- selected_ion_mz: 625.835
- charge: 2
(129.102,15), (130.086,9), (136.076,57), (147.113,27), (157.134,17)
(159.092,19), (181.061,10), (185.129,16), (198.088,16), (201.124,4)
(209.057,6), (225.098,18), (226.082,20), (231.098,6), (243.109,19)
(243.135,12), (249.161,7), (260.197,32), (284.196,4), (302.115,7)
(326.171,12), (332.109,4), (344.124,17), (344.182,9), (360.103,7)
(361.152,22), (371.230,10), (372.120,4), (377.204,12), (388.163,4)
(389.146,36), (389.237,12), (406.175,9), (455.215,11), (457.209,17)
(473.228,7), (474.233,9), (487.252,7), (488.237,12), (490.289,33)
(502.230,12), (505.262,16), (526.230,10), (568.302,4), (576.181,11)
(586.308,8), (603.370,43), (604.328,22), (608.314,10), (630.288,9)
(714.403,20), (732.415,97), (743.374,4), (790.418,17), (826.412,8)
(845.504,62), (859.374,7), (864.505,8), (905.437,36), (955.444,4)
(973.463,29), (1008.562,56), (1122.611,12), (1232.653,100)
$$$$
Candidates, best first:
1. QNYLELTELK	0.99
Modified residues: none | Formula: C56H91N13O19 | Monoisotopic mass: 1249.6554 Da | Intensity explained: 58% | Order not shown by the fragments: none
Annotated peaks:
147.113	y1
260.197	y2
389.237	y3
490.289	y4
603.370	y5
732.415	y6
845.504	y7
1008.562	y8
1122.611	y9
243.109	b2
406.175	b3
129.102	y1-H2O
130.086	y1-NH3
371.230	y3-H2O
714.403	y6-H2O
225.098	b2-H2O
226.082	b2-NH3
388.163	b3-H2O
389.146	b3-NH3
502.230	b4-NH3
630.288	b5-H2O
743.374	b6-H2O
973.463	b8-H2O
231.098	internal TE
243.135	internal LE
326.171	internal ELT-H2O
344.182	internal ELT
473.228	internal ELTE
136.076	imm. Y

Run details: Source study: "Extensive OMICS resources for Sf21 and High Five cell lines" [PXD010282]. Species in the dataset: Spodoptera frugiperda and Trichoplusia ni. Experimental condition: strain: High Five; material: cells; extract: tryptic peptides, high pH reversed-phase prefractionated; method: MaxQuant Andromeda peak list, HCD FTMS. The protease here was trypsin. Fragment m/z values are singly charged equivalents where a charge could be assigned, and as recorded otherwise.